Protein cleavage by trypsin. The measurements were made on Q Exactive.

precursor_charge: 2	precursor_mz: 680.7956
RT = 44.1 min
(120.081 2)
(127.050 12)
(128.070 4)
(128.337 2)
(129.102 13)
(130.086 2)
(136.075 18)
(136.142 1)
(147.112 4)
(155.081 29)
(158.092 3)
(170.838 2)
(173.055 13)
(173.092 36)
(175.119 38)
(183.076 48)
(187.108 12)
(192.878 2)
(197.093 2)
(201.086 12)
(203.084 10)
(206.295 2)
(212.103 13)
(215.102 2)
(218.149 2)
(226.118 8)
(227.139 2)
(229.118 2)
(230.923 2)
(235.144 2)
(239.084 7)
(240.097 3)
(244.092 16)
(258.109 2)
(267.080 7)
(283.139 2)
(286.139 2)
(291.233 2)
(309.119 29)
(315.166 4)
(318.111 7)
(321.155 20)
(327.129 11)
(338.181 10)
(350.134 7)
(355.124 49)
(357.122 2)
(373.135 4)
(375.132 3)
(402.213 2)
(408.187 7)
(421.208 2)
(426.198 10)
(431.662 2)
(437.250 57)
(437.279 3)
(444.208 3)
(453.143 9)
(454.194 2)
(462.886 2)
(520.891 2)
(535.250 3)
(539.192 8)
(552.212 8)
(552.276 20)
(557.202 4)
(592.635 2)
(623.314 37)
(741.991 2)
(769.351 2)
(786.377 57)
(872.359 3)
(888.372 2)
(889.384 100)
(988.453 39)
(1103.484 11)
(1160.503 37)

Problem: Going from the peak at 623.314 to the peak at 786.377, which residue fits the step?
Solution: Here the gap is 163.063, a match for tyrosine (Y) with its residue mass of 163.063.

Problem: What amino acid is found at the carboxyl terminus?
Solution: Arginine (R)

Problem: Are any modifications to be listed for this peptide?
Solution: No modification to report.

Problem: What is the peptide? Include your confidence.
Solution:
1. EAGDVCYADVYR (high, 99%)

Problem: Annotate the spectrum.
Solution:
175.119  y1
338.181  y2
437.250  y3
552.276  y4
623.314  y5
786.377  y6
889.384  y7
988.453  y8
1103.484  y9
1160.503  y10
201.086  b2
258.109  b3
373.135  b4
158.092  y1-NH3
321.155  y2-NH3
535.250  y4-NH3
769.351  y6-NH3
872.359  y7-NH3
183.076  b2-H2O
240.097  b3-H2O
355.124  b4-H2O
454.194  b5-H2O
557.202  b6-H2O
173.092  a2
173.055  GD internal
187.108  DV-CO internal
203.084  VC internal
215.102  DV internal
239.084  CY-CO internal
244.092  AGD internal
267.080  CY internal
286.139  ADV internal
318.111  DVC internal
350.134  YAD internal
375.132  GDVC internal
453.143  CYAD internal
136.075  Imm-Y